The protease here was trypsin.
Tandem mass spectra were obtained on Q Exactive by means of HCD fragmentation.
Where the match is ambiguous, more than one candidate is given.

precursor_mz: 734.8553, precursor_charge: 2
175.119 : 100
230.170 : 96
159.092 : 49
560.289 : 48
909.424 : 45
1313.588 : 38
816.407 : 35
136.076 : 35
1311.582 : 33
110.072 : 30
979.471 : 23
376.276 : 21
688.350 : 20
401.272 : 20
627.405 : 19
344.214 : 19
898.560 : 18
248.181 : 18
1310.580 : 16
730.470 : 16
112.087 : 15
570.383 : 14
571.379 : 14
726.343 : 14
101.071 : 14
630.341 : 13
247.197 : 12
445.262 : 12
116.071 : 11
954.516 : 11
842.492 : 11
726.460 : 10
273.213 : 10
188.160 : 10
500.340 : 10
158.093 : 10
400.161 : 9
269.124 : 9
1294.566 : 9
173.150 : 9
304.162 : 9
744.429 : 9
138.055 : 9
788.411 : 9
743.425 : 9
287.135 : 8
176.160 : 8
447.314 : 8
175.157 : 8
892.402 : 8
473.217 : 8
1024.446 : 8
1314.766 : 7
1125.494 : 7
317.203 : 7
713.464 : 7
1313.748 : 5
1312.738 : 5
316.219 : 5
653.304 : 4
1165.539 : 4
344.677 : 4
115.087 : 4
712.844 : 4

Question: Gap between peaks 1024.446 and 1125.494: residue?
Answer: The gap equals 101.048 and corresponds to threonine (T), which has a residue mass of 101.048.

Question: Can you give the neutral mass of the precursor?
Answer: 1467.696 Da, i.e. (m/z − 1.00728) × 2.

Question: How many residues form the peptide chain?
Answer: 9 residues long.

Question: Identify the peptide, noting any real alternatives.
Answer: [+229.1629]-NTDQQYWER (prob. 99%)

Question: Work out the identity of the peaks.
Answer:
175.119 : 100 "y1"
230.170 : 96 "tag ion"
159.092 : 49 "immonium W"
560.289 : 48 "b3"
909.424 : 45 "y6"
1313.588 : 38 "?"
816.407 : 35 "b5"
136.076 : 35 "immonium Y"
1311.582 : 33 "?"
110.072 : 30 "?"
979.471 : 23 "b6"
376.276 : 21 "?"
688.350 : 20 "b4"
401.272 : 20 "?"
627.405 : 19 "?"
344.214 : 19 "b1"
898.560 : 18 "?"
248.181 : 18 "?"
1310.580 : 16 "?"
730.470 : 16 "?"
112.087 : 15 "immonium R-NH3"
570.383 : 14 "?"
571.379 : 14 "?"
726.343 : 14 "precursor-NH3++"
101.071 : 14 "immonium Q"
630.341 : 13 "?"
247.197 : 12 "?"
445.262 : 12 "b2"
116.071 : 11 "?"
954.516 : 11 "?"
842.492 : 11 "?"
726.460 : 10 "?"
273.213 : 10 "?"
188.160 : 10 "?"
500.340 : 10 "?"
158.093 : 10 "y1-NH3"
400.161 : 9 "?"
269.124 : 9 "?"
1294.566 : 9 "?"
173.150 : 9 "?"
304.162 : 9 "y2"
744.429 : 9 "?"
138.055 : 9 "?"
788.411 : 9 "a5"
743.425 : 9 "?"
287.135 : 8 "y2-NH3"
176.160 : 8 "?"
447.314 : 8 "?"
175.157 : 8 "?"
892.402 : 8 "y6-NH3"
473.217 : 8 "y3-NH3"
1024.446 : 8 "y7"
1314.766 : 7 "?"
1125.494 : 7 "y8"
317.203 : 7 "?"
713.464 : 7 "?"
1313.748 : 5 "?"
1312.738 : 5 "?"
316.219 : 5 "a1"
653.304 : 4 "y4"
1165.539 : 4 "b7"
344.677 : 4 "?"
115.087 : 4 "?"
712.844 : 4 "?"
Looks chimeric with: [+229.1629]-SGQQIVGPPK[+229.1629], 2+, precursor 734.95. Ions: 376.276 (y1), 570.383 (y3), 627.405 (y4), 630.341 (b4), 743.425 (b5), 842.492 (b6)